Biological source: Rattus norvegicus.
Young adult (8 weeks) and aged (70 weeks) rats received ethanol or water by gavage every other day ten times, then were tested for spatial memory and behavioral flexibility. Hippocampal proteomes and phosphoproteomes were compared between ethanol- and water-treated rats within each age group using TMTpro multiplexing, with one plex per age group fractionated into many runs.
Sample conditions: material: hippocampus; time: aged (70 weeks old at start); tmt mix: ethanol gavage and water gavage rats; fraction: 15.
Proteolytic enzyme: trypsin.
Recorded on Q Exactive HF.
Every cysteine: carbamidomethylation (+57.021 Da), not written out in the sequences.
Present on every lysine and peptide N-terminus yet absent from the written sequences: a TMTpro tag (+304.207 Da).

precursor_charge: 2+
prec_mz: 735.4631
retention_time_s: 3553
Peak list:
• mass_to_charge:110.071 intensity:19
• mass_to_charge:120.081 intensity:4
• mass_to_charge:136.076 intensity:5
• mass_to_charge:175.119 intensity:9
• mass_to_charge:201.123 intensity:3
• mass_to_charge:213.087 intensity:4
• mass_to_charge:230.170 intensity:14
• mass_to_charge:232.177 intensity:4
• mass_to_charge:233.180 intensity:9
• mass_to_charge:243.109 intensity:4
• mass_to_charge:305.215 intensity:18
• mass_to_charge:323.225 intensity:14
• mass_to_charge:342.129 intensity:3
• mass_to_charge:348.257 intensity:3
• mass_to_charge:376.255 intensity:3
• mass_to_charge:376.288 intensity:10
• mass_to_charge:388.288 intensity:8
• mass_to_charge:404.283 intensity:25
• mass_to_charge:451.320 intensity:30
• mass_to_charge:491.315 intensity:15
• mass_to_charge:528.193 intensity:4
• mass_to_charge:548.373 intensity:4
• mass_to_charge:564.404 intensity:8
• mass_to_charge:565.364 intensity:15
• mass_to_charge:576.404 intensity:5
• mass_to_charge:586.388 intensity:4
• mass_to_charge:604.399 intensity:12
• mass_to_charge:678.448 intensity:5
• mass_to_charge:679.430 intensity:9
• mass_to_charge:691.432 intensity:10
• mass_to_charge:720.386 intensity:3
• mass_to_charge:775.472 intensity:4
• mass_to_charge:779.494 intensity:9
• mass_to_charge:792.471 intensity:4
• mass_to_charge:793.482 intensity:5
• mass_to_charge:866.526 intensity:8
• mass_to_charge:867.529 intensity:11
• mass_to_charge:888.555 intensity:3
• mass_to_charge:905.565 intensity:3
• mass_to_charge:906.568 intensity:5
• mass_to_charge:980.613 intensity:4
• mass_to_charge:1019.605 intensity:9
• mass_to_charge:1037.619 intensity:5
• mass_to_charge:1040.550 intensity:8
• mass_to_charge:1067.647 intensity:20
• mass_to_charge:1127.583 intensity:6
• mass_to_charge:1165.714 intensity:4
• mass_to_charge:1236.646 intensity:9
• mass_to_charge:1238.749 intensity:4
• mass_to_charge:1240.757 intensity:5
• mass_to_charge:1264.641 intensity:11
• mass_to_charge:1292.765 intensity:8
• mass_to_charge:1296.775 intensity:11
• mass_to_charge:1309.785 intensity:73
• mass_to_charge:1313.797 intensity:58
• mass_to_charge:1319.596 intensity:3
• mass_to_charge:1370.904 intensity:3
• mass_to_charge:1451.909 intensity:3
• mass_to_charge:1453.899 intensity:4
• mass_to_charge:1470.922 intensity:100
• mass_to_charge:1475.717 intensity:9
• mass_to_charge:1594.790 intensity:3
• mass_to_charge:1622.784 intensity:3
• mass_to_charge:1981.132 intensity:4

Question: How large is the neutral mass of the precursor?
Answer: Using (m/z − 1.00728) × 2, the mass is 1468.912 Da.

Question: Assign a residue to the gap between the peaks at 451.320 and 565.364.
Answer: With a residue mass of 114.043, asparagine (N) matches the gap of 114.044.

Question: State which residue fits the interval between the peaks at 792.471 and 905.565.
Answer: Gap: 113.094 | Match: leucine or isoleucine (L/I) | Residue mass: 113.084

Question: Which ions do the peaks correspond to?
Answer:
- 451.320: y1+ +K
- 565.364: y2+ +N
- 678.448: y3+ +L
- 779.494: y4+ +T
- 866.526: y5+ +S
- 404.283: b1+ +V
- 491.315: b2+ +S
- 604.399: b3+ +I
- 691.432: b4+ +S
- 792.471: b5+ +T
- 905.565: b6+ +L
- 1019.605: b7+ +N
- 586.388: b3-H2O+
- 376.288: a1+
- 576.404: a3+
- 305.215: tag ion

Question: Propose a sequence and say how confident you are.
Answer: VSISTLNK 99%

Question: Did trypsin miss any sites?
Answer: Zero missed sites.

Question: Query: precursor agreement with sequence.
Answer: Calc. m/z 735.4628, error +0.4 ppm.

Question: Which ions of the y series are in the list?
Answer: y1, y2, y3, y4 and y5.

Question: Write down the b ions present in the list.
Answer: b1, b2, b3, b4, b5, b6 and b7.